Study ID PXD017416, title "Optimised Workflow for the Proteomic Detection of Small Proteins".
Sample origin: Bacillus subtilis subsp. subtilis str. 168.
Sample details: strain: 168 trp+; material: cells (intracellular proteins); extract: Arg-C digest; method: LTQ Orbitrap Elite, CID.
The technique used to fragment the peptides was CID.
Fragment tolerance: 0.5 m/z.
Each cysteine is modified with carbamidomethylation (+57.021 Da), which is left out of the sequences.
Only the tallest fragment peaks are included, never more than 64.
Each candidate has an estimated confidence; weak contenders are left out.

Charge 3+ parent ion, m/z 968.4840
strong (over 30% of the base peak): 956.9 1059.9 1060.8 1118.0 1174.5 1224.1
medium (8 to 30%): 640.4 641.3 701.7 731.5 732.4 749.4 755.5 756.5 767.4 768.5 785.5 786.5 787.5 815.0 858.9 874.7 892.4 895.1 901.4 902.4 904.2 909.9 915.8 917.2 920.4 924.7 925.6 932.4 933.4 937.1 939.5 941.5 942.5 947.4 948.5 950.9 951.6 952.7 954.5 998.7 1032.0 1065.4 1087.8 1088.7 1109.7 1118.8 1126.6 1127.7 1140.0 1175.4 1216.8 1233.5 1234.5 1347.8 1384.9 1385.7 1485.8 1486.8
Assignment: no peptide assigned
Neutral mass: 2902.430 Da